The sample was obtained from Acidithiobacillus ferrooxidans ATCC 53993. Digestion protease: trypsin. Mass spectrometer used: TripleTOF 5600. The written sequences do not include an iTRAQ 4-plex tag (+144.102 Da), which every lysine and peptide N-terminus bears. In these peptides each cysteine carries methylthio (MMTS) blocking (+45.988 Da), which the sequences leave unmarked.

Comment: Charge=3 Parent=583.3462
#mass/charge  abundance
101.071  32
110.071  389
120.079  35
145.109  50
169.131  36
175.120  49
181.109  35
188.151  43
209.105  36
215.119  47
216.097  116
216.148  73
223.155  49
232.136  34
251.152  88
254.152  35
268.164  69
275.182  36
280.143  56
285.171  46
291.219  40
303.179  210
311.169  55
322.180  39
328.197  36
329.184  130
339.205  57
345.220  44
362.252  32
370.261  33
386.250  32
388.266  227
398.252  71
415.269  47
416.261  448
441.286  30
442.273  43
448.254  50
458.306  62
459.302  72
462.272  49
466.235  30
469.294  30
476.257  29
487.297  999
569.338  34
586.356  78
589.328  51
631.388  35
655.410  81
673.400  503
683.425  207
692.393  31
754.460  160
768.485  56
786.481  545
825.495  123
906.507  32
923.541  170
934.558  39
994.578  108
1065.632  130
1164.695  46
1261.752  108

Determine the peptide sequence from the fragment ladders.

Precursor m/z = 583.3462, charge = 3+, neutral mass = 1747.017 Da.

The y series is read from the C-terminus and starts from water plus a proton (19.018):
y1 175.120: +156.102 = R
y3 345.220: +170.100 = tentatively A + V, or G + L/I, order unknown
y4 458.306: +113.086 = L/I
y5 586.356: +128.050 = Q
y6 673.400: +87.044 = S
y7 786.481: +113.081 = L/I
y8 923.541: +137.060 = H
y9 994.578: +71.037 = A
y10 1065.632: +71.054 = A
y11 1164.695: +99.063 = V
y12 1261.752: +97.057 = P
Remaining mass between the last y ion and MH+: 486.27 = tentatively R + W, after taking off the terminal +144.10, order unknown

b series (read from the N-terminus; start 1.007, a proton):
b1 216.148: +215.141 = A with the terminal +144.10
b2 303.179: +87.031 = S
b3 416.261: +113.082 = L/I
b4 487.297: +71.036 = A
b6 683.425: +196.128 = tentatively P + V, order unknown
b7 754.460: +71.035 = A
b8 825.495: +71.035 = A

Together the steps give ASLAPVAAHLSQL[gap 170.100]R, with each open stretch written as its mass. Each L may be isoleucine.

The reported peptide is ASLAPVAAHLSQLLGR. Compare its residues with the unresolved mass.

170.100 = LG (calculated 170.106)
The peptide's calculated mass is 1747.023 Da.

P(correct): 99%
Fragment assignments:
101.07	Imm-Q
110.07	Imm-H
145.11	cleaved tag
175.12	y1
181.11	internal-AH-CO
188.15	a1
209.11	internal-AH
216.10	internal-SQ
216.15	b1
223.16	internal-HL-CO
251.15	internal-HL
268.16	internal-APV
275.18	a2
285.17	b2-H2O
303.18	b2
311.17	internal-LSQ-H2O
328.20	y3-NH3
329.18	internal-LSQ
339.21	internal-APVA
345.22	y3
388.27	a3
398.25	b3-H2O
416.26	b3
441.29	y4-NH3
458.31	y4
459.30	a4
462.27	y8 2+
469.29	b4-H2O
487.30	b4
569.34	y5-NH3
586.36	y5
673.40	y6
683.43	b6
754.46	b7
768.49	y7-H2O
786.48	y7
825.50	b8
906.51	y8-NH3
923.54	y8
994.58	y9
1065.63	y10
1164.70	y11
1261.75	y12